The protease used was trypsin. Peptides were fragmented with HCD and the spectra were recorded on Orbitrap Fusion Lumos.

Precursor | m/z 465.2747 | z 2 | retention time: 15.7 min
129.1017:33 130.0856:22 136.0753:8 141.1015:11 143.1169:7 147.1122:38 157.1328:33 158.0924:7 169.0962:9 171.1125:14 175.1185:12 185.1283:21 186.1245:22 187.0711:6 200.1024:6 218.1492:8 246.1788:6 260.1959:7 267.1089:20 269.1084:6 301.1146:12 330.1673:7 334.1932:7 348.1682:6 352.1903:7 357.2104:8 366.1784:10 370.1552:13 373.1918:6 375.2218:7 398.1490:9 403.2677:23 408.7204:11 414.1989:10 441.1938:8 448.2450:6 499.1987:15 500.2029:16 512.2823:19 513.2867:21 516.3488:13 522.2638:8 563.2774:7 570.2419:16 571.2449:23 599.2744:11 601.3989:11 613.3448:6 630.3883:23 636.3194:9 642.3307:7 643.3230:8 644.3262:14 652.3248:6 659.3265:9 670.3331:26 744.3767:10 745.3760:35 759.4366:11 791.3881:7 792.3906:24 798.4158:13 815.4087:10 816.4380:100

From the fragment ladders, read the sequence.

Precursor at m/z 465.2747 and 2+, hence neutral mass 928.535 Da.

Series: y; read from: C-terminus; start: water plus a proton (19.018):
y1 147.1122: +128.0944 = K
y2 218.1492: +71.0370 = A
y3 403.2677: +185.1185 = K(+57.02)
y4 516.3488: +113.0811 = L/I
y5 630.3883: +114.0395 = N
y6 759.4366: +129.0483 = E
Going from the last y ion to the whole peptide (MH+): 170.11 = a gap that fits A + V, or G + L/I (order open)

For the b series, read from the N-terminus and start from a proton (1.007):
b2 171.1125: +170.1052 = a gap that fits A + V, or G + L/I (order open)
b4 414.1989: +243.0864 = a gap that fits D + Q, or E + N, or G + W (order open)

From these steps alone: [gap 170.1052]ENLK(cam)AK. Mass does not tell L from I, so L stands for either.

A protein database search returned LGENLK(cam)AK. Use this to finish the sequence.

170.1052 Da is LG, whose residues add up to 170.106.
Peptide mass: 928.534 Da (calculated).

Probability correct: 90%
Peak identities:
y1-H2O: 129.10
y1-NH3: 130.09
a2: 143.12
y1: 147.11
b2: 171.11
y2: 218.15
y3: 403.27
b4: 414.20
y4: 516.35
y5: 630.39
y6: 759.44